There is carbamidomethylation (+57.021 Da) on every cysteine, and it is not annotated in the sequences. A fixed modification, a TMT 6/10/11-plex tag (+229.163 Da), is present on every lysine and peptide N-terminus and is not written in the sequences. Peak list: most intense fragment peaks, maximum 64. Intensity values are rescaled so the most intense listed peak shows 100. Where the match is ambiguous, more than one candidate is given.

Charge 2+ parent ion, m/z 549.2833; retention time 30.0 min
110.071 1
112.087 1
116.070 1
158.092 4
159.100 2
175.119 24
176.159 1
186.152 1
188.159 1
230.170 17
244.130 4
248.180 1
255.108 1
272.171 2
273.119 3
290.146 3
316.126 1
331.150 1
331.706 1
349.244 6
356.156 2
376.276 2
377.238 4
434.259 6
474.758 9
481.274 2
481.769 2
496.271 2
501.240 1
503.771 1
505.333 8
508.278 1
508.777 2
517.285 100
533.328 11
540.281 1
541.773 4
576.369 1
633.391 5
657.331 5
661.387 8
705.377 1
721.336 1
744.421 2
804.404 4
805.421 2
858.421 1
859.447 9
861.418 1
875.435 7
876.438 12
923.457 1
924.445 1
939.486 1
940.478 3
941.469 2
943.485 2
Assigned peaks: 112.087: Imm-R-17, 158.092: y1-17, 175.119: y1, 230.170: intact tag, 273.119: y2-17, 290.146: y2, 349.244: a1, 377.238: b1, 434.259: b2, 501.240: y4-64, 505.333: a3, 517.285: parent-64^2, 533.328: b3, 540.281: parent-18^2, 633.391: a4, 657.331: y6-64, 661.387: b4, 721.336: y6, 744.421: b5-64, 859.447: b6-64, 923.457: b6
Peptide: FGVQM[Oxidation]DR
Probability: 0.99
Elemental formula: C44[13C]4H77N12[15N]O14S; Theoretical neutral mass: 1096.5538 Da; Error: -1.6 ppm; Intensity explained: 72%; Bond coverage: 6 of 6; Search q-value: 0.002; Precursor neutral mass: 1096.552 Da; Order taken from the database: none

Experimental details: The study's record names Homo sapiens and Mus musculus. Sample details: method: TMT isobaric labelling, high pH reversed-phase fractionation, nanoLC-MS/MS DDA; fraction: fraction 10. Protease for the digest: trypsin. The fragmentation method was HCD.